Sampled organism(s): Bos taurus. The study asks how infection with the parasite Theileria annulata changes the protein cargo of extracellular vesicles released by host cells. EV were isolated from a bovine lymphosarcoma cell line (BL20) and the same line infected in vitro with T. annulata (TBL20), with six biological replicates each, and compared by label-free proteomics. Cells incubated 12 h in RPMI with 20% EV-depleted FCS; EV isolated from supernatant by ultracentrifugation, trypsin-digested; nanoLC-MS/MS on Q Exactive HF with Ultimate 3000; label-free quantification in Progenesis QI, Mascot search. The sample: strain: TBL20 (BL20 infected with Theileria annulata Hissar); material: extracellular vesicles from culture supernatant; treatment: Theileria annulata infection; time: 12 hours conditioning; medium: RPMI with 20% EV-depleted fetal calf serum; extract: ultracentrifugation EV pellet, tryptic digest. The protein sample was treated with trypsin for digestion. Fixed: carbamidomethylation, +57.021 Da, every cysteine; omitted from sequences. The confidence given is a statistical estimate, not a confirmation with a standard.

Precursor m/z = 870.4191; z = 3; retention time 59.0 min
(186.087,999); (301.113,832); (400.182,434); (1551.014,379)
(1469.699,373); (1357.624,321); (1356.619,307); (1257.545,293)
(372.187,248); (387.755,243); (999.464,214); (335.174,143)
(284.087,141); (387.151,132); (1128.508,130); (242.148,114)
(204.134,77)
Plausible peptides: {"NADVIAGLDDGVIVEEGNHNELMGK": "90%"}
Theoretical neutral mass: 2608.2439 Da; Precursor mass error: -3.2 ppm; Share of listed intensity explained: 88%; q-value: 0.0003; Protein's organism: Bos taurus; Stretches of unproven order: N1-A2, I5-V12, G17-L22, G24-K25
Labelled peaks: 186.087 [b2] | 301.113 [b3] | 400.182 [b4] | 1469.699 [y13] | 1357.624 [y12 iso1] | 1356.619 [y12] | 1257.545 [y11] | 372.187 [a4] | 999.464 [y9] | 335.174 [y3] | 284.087 [b3-NH3] | 387.151 [int DDGV] | 1128.508 [y10] | 242.148 [int IAG] | 204.134 [y2]